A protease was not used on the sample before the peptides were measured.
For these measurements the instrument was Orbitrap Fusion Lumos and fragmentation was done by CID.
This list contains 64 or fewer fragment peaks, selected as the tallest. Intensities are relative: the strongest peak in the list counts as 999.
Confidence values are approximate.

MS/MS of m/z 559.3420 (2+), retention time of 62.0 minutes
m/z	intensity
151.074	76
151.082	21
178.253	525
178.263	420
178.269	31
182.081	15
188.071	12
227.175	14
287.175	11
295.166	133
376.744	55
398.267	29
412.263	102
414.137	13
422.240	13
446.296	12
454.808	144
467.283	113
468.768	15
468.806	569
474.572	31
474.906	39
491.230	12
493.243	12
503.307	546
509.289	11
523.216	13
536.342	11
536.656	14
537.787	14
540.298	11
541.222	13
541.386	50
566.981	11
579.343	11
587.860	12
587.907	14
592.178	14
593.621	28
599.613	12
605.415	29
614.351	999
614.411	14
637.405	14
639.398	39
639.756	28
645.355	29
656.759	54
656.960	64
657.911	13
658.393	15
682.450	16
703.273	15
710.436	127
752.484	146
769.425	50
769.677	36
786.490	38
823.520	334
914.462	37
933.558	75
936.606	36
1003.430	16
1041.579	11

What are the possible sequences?
- ALFKHILLY (prob. 0.99)

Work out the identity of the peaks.
y1 = 182.081; y2 = 295.166; y5 = 658.393; y6 = 786.490; y7 = 933.558; y7(2+) = 467.283; b6 = 710.436; b7 = 823.520; b7(2+) = 412.263; b8 = 936.606; b8(2+) = 468.806; b5-H2O = 579.343